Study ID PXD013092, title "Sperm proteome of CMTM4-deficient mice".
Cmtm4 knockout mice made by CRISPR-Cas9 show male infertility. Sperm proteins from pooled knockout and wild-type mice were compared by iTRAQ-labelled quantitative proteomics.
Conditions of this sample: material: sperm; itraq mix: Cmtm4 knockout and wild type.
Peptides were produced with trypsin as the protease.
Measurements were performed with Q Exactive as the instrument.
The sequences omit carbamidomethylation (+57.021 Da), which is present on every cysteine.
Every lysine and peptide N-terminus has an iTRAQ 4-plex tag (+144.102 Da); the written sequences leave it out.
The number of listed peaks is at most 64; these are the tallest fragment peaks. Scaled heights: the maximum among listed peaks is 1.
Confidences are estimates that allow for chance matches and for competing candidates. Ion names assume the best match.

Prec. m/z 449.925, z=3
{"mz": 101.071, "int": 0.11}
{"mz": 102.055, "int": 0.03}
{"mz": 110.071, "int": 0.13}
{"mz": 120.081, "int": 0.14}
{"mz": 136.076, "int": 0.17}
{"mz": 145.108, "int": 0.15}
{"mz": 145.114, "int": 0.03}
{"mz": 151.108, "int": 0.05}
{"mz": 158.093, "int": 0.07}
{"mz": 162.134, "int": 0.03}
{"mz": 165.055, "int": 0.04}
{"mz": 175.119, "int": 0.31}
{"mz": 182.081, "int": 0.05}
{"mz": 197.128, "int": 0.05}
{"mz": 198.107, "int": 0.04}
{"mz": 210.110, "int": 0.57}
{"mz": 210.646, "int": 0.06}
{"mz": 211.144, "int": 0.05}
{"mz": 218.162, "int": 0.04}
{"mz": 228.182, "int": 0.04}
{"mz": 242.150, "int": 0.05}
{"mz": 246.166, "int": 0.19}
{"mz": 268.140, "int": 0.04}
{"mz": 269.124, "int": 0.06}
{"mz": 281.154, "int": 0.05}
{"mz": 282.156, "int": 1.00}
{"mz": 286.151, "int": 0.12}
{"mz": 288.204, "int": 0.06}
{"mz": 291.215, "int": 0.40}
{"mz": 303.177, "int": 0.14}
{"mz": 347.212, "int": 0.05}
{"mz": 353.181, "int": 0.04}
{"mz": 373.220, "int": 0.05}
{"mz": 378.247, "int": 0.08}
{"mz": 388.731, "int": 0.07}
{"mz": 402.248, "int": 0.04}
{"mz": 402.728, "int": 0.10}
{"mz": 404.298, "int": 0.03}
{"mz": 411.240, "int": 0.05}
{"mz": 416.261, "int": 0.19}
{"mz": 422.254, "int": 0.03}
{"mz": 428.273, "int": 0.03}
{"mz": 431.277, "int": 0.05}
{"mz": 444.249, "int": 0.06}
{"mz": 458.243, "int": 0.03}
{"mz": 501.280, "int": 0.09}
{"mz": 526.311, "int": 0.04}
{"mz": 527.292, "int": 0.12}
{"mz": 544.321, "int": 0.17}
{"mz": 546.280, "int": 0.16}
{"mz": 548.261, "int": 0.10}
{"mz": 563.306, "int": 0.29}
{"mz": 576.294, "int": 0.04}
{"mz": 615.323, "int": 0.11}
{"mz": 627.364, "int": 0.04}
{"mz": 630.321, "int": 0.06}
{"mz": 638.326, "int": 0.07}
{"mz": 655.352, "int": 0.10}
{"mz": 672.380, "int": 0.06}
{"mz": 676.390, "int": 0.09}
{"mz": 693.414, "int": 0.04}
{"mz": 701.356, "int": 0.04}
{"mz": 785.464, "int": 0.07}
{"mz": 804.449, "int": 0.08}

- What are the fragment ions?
  282.16 b(3)++, 175.12 y(1)+, 563.31 b(3)+, 416.26 y(3)+, 544.32 y(4)+, 546.28 b(3)-NH3+, 145.11 intact tag, 120.08 immonium F, 303.18 y(2)+, 527.29 y(4)-NH3+, 286.15 y(2)-NH3+, 101.07 immonium Q, 655.35 y(5)-NH3+, 402.73 b(5)++, 676.39 b(4)+, 804.45 b(5)+, 785.46 y(6)+, 158.09 y(1)-NH3+, 672.38 y(5)+, 444.25 p-NH3+++, 242.15 LQ internal, 151.11 b(1)++, 526.31 y(4)-H2O+, 458.24 b(6)-NH3++

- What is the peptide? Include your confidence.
  RFDLQQLQR [99%]

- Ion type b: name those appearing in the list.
  b1, b3, b4 and b5.

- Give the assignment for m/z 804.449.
  The peak at m/z 804.449 belongs to b(5)+, i.e. the first 5 residues (RFDLQ), charge 1+.

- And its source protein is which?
  Protein CASP (Cux1, P70403), residues 14 to 22.

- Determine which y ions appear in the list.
  y1, y2, y3, y4, y5 and y6.